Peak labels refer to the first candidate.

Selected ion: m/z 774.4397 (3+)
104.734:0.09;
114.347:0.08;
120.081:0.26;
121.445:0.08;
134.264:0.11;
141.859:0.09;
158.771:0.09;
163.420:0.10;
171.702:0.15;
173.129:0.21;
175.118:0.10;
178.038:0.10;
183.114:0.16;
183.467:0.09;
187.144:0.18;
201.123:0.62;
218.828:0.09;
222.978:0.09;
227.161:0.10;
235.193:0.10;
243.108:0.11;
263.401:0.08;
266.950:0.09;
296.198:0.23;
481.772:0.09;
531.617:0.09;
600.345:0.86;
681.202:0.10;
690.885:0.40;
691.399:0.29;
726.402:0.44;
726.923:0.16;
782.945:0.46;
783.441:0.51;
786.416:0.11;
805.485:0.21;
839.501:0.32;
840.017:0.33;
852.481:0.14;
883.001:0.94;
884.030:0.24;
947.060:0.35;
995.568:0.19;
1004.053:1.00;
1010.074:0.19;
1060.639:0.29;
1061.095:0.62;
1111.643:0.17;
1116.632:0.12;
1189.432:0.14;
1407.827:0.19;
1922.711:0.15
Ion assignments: 173.129 a2; 175.118 y1; 183.114 b2-H2O; 201.123 b2; 243.108 int. NQ; 296.198 b3-H2O; 600.345 y5; 690.885 y12++; 726.402 y13++; 782.945 y14++; 783.441 y14++ isotope; 786.416 y7; 852.481 b8-NH3; 883.001 y16++; 1004.053 y18++
Best candidate: VTINQSLLAPLRLDADPSLQR isolated at M+1
Probability: 90%
Chemical formula: C101H174N30O32; Theoretical neutral mass: 2319.2910 Da; Source protein: Keratin, type II cytoskeletal 7 (KRT7, P08729); Position in protein: 66-86; Taxon: Homo sapiens

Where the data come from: Origin (species): Homo sapiens. The method of fragmentation was HCD.